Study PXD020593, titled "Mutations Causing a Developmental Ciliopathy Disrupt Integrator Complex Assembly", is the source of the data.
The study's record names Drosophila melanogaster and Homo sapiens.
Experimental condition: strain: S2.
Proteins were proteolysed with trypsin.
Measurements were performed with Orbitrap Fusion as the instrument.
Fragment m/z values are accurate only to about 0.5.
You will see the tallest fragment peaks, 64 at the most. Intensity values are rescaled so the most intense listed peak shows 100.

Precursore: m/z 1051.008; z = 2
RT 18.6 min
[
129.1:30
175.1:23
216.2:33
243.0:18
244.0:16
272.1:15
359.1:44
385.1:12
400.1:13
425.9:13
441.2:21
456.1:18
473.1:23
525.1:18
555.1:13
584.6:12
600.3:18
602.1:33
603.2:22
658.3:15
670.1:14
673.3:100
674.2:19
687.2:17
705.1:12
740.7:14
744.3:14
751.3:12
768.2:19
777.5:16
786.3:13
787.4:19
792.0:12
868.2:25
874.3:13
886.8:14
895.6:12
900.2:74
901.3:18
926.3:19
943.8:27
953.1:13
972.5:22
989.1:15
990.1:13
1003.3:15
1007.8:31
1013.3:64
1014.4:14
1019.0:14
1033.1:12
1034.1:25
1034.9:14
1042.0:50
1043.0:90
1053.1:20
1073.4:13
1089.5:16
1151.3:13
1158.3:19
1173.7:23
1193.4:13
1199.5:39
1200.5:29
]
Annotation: 175.1: y1; 216.2: b2; 359.1: y3; 441.2: b4-NH3; 456.1: y4-NH3; 473.1: y4; 555.1: b5-NH3; 600.3: y10^2+; 602.1: y5; 658.3: a6 or b11^2+; 673.3: y6; 674.2: y6 M+1; 768.2: y7-H2O; 786.3: y7; 874.3: a8; 900.2: y8; 901.3: y8 M+1; 1007.8: y17^2+; 1013.3: y9; 1014.4: y9 M+1; 1042.0: p-H2O^2+; 1043.0: p-NH3^2+; 1199.5: y10; 1200.5: y10 M+1
Suggested sequence: SKNQNNSEWINIAENPSR
Assignment confidence: almost certain, 99%
Formula: C87H137N29O32
Explained intensity: 55%
Backbone bonds with an ion: 11 of 17
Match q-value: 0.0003
Protein: Coilin (coil, A1Z7A8)
Position in protein: 121-138
Organism: Drosophila melanogaster
Precursor neutral mass: 2100.001 Da